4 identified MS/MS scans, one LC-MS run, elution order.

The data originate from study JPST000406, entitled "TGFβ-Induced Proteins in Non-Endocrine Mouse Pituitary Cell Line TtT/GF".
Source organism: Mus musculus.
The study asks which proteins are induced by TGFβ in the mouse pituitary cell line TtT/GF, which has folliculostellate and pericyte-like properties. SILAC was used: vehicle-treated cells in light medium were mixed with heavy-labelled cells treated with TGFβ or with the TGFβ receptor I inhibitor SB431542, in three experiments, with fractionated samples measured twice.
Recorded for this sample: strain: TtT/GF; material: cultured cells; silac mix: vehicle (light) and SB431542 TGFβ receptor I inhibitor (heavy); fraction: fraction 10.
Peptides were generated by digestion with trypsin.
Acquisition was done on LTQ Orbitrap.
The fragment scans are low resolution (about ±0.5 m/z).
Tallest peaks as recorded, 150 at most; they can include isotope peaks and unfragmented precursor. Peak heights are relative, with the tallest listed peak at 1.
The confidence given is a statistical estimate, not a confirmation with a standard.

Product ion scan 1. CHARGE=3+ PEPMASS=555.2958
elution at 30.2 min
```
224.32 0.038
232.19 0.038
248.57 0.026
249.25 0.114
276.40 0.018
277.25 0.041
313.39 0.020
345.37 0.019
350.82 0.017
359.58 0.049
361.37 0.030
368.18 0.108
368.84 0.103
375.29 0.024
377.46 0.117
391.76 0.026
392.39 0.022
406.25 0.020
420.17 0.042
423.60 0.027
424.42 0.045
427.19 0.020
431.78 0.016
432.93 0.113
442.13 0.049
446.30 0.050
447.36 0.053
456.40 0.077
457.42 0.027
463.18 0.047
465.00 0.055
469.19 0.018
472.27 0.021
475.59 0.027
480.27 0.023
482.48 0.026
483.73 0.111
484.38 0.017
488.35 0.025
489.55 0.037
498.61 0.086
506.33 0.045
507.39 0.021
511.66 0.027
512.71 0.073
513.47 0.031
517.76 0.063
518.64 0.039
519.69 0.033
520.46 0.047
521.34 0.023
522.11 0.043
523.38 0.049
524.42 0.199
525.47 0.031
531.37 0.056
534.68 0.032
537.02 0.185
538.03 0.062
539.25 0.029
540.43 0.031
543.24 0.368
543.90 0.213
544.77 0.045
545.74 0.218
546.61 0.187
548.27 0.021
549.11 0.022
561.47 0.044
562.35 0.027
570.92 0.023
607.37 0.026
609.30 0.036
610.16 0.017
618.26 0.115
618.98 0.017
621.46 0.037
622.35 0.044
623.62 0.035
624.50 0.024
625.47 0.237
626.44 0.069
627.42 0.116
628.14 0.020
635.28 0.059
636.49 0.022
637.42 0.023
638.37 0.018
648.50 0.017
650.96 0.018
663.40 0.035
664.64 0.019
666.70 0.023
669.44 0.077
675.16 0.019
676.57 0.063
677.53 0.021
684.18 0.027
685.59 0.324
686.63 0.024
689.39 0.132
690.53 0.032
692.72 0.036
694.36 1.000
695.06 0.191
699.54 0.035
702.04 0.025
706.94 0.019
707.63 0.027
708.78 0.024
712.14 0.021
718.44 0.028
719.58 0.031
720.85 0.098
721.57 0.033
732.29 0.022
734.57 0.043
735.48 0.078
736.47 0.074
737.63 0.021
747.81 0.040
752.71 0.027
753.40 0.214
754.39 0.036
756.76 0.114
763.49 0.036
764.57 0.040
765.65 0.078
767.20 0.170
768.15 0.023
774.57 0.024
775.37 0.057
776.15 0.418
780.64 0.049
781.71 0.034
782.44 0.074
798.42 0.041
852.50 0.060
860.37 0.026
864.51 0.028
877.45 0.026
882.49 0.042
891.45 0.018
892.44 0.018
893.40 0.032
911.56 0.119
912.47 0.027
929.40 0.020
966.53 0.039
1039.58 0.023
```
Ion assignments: y(2) = 224.32 | y(3) = 361.37 | y(4) = 524.42 | y(5) = 625.47 | y(6) = 753.40 | y(6) 2+ = 377.46 | y(7) = 882.49 | y(8) 2+ = 498.61 | y(10) 2+ = 627.42 | y(11) 2+ = 694.36 | y(12) 2+ = 776.15 | b(2) = 277.25 | b(4) = 540.43 | b(5) = 669.44 | b(6) = 782.44 | b(7) = 911.56 | b(8) = 1039.58 | b(11) 2+ = 720.85 | b(12) 2+ = 756.76 | y(7)-H2O 2+ = 432.93 | y(11)-H2O 2+ = 685.59 | y(12)-H2O 2+ = 767.20 | a(2) = 249.25 | y(4) iso1 = 525.47 | y(5) iso1 = 626.44 | y(6) iso1 = 754.39 | b(7) iso1 = 912.47
Call: LYK(+6.02)EELEQTYHAK(+6.02)
Probability: 99%
Modified residues: a heavy SILAC label on K3 and a heavy SILAC label on K13 | Precursor mass error: -0.0 ppm | Protein's organism: Mus musculus

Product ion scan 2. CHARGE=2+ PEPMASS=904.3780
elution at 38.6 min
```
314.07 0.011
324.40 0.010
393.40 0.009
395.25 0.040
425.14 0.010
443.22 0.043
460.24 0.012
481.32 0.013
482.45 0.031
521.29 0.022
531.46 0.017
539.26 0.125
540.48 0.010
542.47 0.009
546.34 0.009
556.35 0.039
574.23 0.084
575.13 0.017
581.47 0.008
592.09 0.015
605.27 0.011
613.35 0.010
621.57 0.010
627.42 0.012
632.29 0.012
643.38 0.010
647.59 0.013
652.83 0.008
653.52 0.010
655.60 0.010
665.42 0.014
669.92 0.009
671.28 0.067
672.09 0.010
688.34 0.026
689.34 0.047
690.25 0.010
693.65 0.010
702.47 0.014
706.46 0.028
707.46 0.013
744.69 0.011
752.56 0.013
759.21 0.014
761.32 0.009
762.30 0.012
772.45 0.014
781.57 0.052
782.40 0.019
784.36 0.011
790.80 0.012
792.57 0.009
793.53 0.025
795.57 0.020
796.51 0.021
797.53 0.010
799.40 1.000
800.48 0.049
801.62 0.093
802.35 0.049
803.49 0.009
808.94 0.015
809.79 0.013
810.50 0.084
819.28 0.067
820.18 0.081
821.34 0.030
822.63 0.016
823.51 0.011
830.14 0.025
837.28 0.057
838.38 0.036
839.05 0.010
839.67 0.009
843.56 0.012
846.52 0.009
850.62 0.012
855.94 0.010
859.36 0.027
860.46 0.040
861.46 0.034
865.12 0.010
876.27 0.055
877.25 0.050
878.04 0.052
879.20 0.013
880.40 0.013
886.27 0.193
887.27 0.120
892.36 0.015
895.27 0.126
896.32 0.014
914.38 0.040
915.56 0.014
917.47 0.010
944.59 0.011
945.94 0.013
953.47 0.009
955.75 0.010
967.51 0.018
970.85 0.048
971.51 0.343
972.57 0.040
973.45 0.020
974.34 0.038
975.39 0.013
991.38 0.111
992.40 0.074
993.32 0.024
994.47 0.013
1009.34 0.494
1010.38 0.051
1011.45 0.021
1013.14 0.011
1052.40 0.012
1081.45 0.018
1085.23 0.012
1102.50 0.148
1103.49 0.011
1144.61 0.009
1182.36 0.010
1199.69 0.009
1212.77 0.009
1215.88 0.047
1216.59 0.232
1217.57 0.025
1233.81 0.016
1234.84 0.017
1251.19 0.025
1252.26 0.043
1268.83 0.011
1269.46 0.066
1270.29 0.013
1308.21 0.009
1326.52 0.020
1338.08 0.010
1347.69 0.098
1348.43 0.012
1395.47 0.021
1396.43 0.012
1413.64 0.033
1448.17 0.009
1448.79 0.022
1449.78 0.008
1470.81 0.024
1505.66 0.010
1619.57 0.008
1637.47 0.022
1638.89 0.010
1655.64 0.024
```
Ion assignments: y(4) = 395.25 | y(6) = 539.26 | y(8) = 799.40 | y(9) = 914.38 | y(10) = 971.51 | y(11) = 1102.50 | y(12) = 1216.59 | y(13) = 1347.69 | y(17) 2+ = 810.50 | b(9) = 837.28 | b(11) = 1009.34 | b(13) = 1269.46 | b(14) = 1326.52 | b(15) = 1413.64 | b(18) = 1655.64 | y(6)-H2O = 521.29 | y(17)-H2O 2+ = 801.62 | b(6)-H2O = 443.22 | b(7)-H2O = 574.23 | b(8)-H2O = 688.34 | b(8)-NH3 = 689.34 | b(9)-H2O = 819.28 | b(9)-NH3 = 820.18 | b(10)-H2O = 876.27 | b(11)-H2O = 991.38 | b(15)-H2O = 1395.47 | precursor-H2O 2+ = 895.27 | b(7)-H2O iso1 = 575.13 | b(8)-NH3 iso1 = 690.25 | y(8) iso1 = 800.48 | b(9)-NH3 iso1 = 821.34 | b(9) iso1 = 838.38 | y(9) iso1 = 915.56 | y(10) iso1 = 972.57 | b(11) iso1 = 1010.38 | y(11) iso1 = 1103.49 | y(12) iso1 = 1217.57 | b(13) iso1 = 1270.29 | b(15)-H2O iso1 = 1396.43
Call: MGGGGTMNMGDPYGSGGQK(+6.02)
Probability: 99%
Modified residues: a heavy SILAC label on K19 | Precursor mass error: -0.9 ppm | Protein's organism: Mus musculus

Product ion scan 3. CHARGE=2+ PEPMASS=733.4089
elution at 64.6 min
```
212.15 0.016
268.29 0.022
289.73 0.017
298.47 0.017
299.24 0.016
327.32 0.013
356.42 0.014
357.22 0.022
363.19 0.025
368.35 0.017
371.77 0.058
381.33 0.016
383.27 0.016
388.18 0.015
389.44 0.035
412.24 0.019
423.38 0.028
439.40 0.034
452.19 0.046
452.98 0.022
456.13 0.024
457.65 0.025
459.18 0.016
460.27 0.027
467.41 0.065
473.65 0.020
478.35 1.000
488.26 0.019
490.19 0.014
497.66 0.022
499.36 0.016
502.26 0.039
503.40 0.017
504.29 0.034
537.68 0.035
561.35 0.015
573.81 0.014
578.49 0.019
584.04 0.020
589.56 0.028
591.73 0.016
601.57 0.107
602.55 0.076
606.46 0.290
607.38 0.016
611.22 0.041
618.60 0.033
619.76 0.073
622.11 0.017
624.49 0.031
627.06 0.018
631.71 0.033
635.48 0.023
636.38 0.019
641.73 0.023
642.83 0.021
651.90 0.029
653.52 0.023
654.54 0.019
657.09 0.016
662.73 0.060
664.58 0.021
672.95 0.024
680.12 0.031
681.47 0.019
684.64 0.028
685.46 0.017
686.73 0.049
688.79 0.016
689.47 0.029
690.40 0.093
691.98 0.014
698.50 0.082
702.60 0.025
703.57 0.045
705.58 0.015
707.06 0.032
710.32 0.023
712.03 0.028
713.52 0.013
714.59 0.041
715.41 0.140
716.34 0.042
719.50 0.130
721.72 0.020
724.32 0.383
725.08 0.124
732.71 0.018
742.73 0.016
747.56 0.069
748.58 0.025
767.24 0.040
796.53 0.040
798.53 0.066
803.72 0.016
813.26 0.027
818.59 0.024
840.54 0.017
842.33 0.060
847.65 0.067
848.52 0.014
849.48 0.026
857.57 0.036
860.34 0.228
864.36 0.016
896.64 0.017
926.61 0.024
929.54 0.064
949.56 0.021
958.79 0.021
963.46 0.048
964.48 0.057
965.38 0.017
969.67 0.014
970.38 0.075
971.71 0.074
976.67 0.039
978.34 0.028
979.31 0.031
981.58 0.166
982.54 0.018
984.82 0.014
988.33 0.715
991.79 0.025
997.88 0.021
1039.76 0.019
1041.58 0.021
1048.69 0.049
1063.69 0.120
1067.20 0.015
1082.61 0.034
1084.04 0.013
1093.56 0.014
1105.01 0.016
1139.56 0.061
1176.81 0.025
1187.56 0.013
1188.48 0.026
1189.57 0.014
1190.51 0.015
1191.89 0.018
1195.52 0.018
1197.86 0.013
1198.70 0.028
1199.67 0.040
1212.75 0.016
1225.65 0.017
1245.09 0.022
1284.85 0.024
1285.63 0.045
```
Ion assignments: y(2) = 268.29 | y(4) = 478.35 | y(5) = 606.46 | y(6) = 719.50 | y(7) = 847.65 | y(8) = 976.67 | y(9) = 1063.69 | y(10) = 1176.81 | b(7) = 747.56 | b(8) = 860.34 | b(9) = 988.33 | b(11) = 1198.70 | b(12) = 1285.63 | b(6)-H2O = 601.57 | precursor-H2O 2+ = 724.32 | y(5) iso1 = 607.38 | b(7) iso1 = 748.58 | y(7) iso1 = 848.52
Call: AAFLSEQLQPLSR(+6.02)
Probability: 99%
Modified residues: a heavy SILAC label on R13 | Precursor mass error: +0.0 ppm | Protein's organism: Mus musculus

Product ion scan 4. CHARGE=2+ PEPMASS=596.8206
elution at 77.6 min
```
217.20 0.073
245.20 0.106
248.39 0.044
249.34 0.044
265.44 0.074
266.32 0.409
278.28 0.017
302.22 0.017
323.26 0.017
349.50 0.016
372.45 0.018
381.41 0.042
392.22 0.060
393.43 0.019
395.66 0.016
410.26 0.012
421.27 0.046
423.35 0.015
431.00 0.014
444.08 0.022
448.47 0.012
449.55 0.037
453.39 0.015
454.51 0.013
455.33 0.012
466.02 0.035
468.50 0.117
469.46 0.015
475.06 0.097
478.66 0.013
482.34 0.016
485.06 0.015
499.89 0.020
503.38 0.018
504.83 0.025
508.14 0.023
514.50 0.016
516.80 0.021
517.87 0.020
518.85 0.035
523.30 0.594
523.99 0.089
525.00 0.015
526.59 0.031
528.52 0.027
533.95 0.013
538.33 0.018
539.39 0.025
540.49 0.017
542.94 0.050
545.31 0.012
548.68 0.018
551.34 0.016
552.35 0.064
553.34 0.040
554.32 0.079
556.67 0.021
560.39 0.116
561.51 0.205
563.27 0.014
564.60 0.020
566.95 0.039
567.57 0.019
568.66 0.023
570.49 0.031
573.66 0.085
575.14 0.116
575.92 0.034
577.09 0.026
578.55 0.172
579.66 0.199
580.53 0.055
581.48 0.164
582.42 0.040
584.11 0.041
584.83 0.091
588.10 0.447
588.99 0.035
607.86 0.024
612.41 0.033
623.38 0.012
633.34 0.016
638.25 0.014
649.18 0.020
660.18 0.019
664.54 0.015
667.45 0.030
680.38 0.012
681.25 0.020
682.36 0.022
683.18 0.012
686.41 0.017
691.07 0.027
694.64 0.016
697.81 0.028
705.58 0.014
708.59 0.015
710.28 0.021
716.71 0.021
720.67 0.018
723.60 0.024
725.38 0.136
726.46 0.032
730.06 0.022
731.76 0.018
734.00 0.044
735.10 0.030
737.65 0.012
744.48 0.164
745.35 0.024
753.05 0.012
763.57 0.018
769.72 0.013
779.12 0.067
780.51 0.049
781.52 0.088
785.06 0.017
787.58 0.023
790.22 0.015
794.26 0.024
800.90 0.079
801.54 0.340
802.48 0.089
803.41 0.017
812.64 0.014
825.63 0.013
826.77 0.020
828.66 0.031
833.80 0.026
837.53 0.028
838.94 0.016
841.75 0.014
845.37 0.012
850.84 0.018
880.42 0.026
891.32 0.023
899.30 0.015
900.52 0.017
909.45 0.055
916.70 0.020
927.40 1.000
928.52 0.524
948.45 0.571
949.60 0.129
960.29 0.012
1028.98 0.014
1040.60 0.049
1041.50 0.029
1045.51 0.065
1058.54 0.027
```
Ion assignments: y(2) = 266.32 | y(3) = 381.41 | y(4) = 468.50 | y(5) = 581.48 | y(6) = 744.48 | y(7) = 801.54 | y(8) = 948.45 | y(8) 2+ = 475.06 | y(9) 2+ = 523.30 | b(2) = 245.20 | b(3) = 392.22 | b(5) = 612.41 | b(6) = 725.38 | b(8) = 927.40 | b(9) = 1040.60 | b(8)-H2O = 909.45 | a(2) = 217.20 | a(4) = 421.27 | precursor-H2O 2+ = 588.10 | y(4) iso1 = 469.46 | y(5) iso1 = 582.42 | y(6) iso1 = 745.35 | y(7) iso1 = 802.48 | b(8) iso1 = 928.52 | y(8) iso1 = 949.60 | b(9) iso1 = 1041.50
Call: FPFGYISDLK(+6.02)
Probability: 99%
Modified residues: a heavy SILAC label on K10 | Precursor mass error: -0.4 ppm